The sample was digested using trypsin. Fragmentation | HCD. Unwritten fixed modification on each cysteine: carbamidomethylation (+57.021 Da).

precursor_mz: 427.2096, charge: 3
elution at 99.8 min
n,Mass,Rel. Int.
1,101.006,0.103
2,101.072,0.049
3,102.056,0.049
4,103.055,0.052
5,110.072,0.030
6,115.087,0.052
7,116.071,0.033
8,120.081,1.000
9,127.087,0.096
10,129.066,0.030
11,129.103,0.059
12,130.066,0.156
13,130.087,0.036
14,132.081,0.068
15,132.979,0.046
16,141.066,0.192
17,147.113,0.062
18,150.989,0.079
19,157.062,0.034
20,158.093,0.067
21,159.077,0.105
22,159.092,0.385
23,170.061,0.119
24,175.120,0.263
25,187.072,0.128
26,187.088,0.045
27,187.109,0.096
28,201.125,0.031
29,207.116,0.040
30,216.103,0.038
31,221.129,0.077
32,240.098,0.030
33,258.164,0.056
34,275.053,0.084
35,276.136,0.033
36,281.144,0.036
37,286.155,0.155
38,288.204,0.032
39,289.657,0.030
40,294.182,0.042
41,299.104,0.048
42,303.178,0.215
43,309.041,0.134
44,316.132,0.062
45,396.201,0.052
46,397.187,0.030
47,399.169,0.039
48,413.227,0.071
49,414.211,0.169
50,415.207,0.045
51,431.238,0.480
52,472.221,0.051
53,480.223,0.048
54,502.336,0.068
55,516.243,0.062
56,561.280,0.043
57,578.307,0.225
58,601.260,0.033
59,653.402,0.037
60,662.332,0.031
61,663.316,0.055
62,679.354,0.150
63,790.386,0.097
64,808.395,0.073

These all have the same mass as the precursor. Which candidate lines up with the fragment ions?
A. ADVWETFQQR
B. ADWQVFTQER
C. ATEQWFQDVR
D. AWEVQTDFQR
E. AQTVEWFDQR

A fits best. Counting the matched b and y ions gives 10 for A, 2 for B, 1 for C, 2 for D and 2 for E.

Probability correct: 99%
Ion assignments:
m/z 101.072: imm Q
m/z 102.056: imm E
m/z 120.081: imm F
m/z 158.093: y1-NH3
m/z 159.077: a2
m/z 159.092: imm W
m/z 175.120: y1
m/z 187.072: b2
m/z 276.136: int FQ
m/z 281.144: y4-NH3++
m/z 286.155: y2-NH3
m/z 289.657: y4++
m/z 303.178: y2
m/z 316.132: int WE
m/z 413.227: y3-H2O
m/z 414.211: y3-NH3
m/z 431.238: y3
m/z 472.221: b4
m/z 516.243: int VWET
m/z 561.280: y4-NH3
m/z 578.307: y4
m/z 601.260: b5
m/z 662.332: y5-NH3
m/z 679.354: y5
m/z 790.386: y6-H2O
m/z 808.395: y6